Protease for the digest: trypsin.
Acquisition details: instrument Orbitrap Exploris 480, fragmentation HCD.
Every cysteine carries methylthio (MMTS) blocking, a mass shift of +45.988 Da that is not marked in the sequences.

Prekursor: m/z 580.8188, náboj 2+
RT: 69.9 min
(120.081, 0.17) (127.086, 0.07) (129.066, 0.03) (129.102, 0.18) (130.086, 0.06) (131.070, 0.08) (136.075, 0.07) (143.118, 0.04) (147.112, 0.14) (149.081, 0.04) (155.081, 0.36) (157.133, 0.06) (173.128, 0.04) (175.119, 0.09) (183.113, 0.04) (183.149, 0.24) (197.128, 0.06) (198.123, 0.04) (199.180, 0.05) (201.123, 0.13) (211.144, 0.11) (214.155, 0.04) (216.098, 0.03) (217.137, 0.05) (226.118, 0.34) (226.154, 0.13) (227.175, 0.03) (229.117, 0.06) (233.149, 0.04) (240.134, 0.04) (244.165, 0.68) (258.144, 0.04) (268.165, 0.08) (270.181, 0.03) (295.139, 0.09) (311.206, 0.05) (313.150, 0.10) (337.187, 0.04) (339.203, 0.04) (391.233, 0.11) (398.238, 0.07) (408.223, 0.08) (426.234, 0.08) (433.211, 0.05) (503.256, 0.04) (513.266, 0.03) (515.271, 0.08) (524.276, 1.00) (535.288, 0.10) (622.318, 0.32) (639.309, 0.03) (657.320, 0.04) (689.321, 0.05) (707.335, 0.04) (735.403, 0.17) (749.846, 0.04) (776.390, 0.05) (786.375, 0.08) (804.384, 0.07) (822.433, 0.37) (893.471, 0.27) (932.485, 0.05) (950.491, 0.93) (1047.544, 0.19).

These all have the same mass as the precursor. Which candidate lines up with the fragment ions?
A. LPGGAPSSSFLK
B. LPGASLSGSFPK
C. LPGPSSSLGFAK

LPGASLSGSFPK, choice B.

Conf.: near certain
Fragment annotation: 147.112 [y1]; 244.165 [y2]; 391.233 [y3]; 535.288 [y5]; 622.318 [y6]; 735.403 [y7]; 822.433 [y8]; 893.471 [y9]; 950.491 [y10]; 1047.544 [y11]; 524.276 [y11++]; 211.144 [b2]; 268.165 [b3]; 339.203 [b4]; 426.234 [b5]; 129.102 [y1-H2O]; 130.086 [y1-NH3]; 226.154 [y2-H2O]; 932.485 [y10-H2O]; 515.271 [y11-H2O++]; 408.223 [b5-H2O]; 183.149 [a2]; 311.206 [a4]; 398.238 [a5]; 127.086 [PG-CO internal]; 129.066 [GA internal]; 155.081 [PG internal]; 173.128 [SL-CO internal]; 183.113 [SL-H2O internal]; 201.123 [SL internal]; 216.098 [GAS internal]; 226.118 [PGA internal]; 240.134 [LSG-H2O internal]; 258.144 [LSG internal]; 313.150 [PGAS internal]; 513.266 [PGASLS internal]; 120.081 [imm F]